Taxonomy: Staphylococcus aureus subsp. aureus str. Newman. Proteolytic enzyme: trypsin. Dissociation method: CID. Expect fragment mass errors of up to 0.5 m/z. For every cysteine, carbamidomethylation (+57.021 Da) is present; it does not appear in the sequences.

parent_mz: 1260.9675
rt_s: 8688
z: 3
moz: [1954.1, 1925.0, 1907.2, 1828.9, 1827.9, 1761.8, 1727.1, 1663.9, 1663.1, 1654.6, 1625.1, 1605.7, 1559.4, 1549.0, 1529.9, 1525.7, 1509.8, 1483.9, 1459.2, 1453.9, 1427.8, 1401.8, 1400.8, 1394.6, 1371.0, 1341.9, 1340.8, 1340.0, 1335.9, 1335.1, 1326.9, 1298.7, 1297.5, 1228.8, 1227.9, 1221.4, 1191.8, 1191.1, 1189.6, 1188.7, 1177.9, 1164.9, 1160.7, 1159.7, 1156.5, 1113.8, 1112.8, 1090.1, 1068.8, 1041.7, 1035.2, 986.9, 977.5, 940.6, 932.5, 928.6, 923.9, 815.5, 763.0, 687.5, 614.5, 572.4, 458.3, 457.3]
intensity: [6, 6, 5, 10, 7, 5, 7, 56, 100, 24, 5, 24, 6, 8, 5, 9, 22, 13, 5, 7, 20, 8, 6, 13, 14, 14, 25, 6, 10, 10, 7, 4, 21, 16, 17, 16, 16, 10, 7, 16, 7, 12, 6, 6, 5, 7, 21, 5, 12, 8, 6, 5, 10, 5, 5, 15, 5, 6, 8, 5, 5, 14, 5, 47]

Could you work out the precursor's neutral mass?
3779.881 Da, found by subtracting 1.00728 from the m/z and multiplying the difference by 3.

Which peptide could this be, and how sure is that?
LFTSESVTEGHPDKIADQVSDAILDAILKDDPNAR
P(correct): 99%

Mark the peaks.
457.3	y4
458.3	y4 13C
572.4	y5
614.5	y11(2+)
687.5	y6
763.0	y14(2+)
815.5	y7
928.6	y8
977.5	y18(2+) or b9-17
1035.2	y19(2+)
1041.7	y9
1068.8	y30(3+)
1112.8	y10
1113.8	y10 13C
1160.7	a11
1164.9	b22(2+)
1188.7	b11
1189.6	b11 13C
1191.1	y22(2+)
1221.4	b23(2+)
1227.9	y11
1228.8	y11 13C
1297.5	y24(2+)
1335.1	b25(2+)
1340.8	y12
1341.9	y12 13C
1371.0	b26(2+)
1394.6	y26(2+)
1400.8	b13
1453.9	y13
1483.9	b28(2+)
1509.8	y28(2+)
1605.7	b30(2+)
1663.1	b31(2+)
1727.1	y16
1827.9	b17
1954.1	y18